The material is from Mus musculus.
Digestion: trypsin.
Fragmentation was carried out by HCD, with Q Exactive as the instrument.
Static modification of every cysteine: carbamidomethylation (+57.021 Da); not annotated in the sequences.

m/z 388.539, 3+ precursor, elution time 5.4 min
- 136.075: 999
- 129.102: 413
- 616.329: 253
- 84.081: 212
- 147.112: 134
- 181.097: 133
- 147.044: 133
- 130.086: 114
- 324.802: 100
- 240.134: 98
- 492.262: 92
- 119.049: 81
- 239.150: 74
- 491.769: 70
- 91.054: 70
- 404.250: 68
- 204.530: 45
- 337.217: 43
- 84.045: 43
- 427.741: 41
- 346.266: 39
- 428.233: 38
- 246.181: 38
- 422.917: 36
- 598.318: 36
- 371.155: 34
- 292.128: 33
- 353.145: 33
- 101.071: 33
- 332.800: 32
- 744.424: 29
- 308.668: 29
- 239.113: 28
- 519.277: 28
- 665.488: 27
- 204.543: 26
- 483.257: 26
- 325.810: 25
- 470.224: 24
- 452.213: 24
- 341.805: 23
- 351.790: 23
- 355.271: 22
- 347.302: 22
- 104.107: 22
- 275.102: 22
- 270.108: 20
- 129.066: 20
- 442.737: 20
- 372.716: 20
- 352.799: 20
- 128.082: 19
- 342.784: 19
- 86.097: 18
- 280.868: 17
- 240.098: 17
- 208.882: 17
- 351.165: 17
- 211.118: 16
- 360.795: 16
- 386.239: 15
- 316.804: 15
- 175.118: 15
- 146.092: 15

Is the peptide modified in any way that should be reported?
No.

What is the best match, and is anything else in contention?
  YQQKPDGTVK	confident, 99%

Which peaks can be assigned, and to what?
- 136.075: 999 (immonium Y)
- 129.102: 413 (y1-H2O)
- 616.329: 253 (y6)
- 84.081: 212 (immonium K-NH3)
- 147.112: 134 (y1)
- 181.097: 133 (?)
- 147.044: 133 (?)
- 130.086: 114 (y1-NH3)
- 324.802: 100 (?)
- 240.134: 98 (?)
- 492.262: 92 (y9-NH3^2)
- 119.049: 81 (?)
- 239.150: 74 (?)
- 491.769: 70 (y9-H2O^2)
- 91.054: 70 (?)
- 404.250: 68 (y4)
- 204.530: 45 (?)
- 337.217: 43 (?)
- 84.045: 43 (immonium Q-NH3)
- 427.741: 41 (y8-H2O^2)
- 346.266: 39 (?)
- 428.233: 38 (y8-NH3^2)
- 246.181: 38 (y2)
- 422.917: 36 (?)
- 598.318: 36 (y6-H2O)
- 371.155: 34 (internal PDGT)
- 292.128: 33 (b2)
- 353.145: 33 (?)
- 101.071: 33 (immonium Q)
- 332.800: 32 (?)
- 744.424: 29 (y7)
- 308.668: 29 (y6^2)
- 239.113: 28 (?)
- 519.277: 28 (y5)
- 665.488: 27 (?)
- 204.543: 26 (?)
- 483.257: 26 (?)
- 325.810: 25 (?)
- 470.224: 24 (internal PDGTV)
- 452.213: 24 (?)
- 341.805: 23 (?)
- 351.790: 23 (?)
- 355.271: 22 (?)
- 347.302: 22 (?)
- 104.107: 22 (?)
- 275.102: 22 (b2-NH3)
- 270.108: 20 (internal PDG)
- 129.066: 20 (?)
- 442.737: 20 (?)
- 372.716: 20 (y7^2)
- 352.799: 20 (?)
- 128.082: 19 (?)
- 342.784: 19 (?)
- 86.097: 18 (?)
- 280.868: 17 (?)
- 240.098: 17 (?)
- 208.882: 17 (?)
- 351.165: 17 (?)
- 211.118: 16 (?)
- 360.795: 16 (?)
- 386.239: 15 (y4-H2O)
- 316.804: 15 (?)
- 175.118: 15 (?)
- 146.092: 15 (?)

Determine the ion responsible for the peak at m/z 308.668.
The signal at m/z 308.668 is annotated y6^2: the last 6 residues (PDGTVK), charge 2+.

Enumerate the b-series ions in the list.
b2.